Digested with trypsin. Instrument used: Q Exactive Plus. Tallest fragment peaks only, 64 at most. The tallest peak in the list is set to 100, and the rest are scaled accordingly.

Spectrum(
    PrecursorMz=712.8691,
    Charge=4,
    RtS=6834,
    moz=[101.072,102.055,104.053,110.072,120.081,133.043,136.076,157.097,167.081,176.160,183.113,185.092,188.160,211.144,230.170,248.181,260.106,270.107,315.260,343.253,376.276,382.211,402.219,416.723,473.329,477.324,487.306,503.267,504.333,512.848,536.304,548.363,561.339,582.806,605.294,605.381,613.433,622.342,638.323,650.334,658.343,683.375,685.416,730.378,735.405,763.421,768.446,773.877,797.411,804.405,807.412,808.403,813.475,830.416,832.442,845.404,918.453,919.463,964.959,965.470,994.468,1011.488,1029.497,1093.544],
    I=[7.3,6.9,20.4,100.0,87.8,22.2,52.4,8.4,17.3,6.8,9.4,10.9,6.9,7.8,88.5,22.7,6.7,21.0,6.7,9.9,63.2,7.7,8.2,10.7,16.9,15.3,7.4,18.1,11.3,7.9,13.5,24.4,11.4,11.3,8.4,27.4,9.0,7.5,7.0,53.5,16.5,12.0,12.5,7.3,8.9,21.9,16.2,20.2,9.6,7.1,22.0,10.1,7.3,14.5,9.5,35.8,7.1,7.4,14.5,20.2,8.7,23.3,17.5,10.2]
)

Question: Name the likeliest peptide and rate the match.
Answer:
- (+229.16)-LEEEDPSLLGLMQGYMQHATK(+229.16) | 99%

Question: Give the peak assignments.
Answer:
- 101.072: imm(Q)
- 102.055: imm(E)
- 104.053: imm(M)
- 110.072: imm(H)
- 136.076: imm(Y)
- 230.170: tag ion
- 315.260: a1
- 343.253: b1
- 376.276: y1
- 477.324: y2
- 548.363: y3
- 582.806: y8^2+
- 638.323: y9-17^2+
- 685.416: y4
- 730.378: b4
- 797.411: y12^2+
- 813.475: y5
- 845.404: b5
- 1011.488: b7-18
- 1029.497: b7

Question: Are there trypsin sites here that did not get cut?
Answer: Zero missed sites.

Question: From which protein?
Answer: Apolipoprotein C-III (APOC3, P12279), residues 21 to 41.

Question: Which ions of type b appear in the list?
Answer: b1, b4, b5 and b7.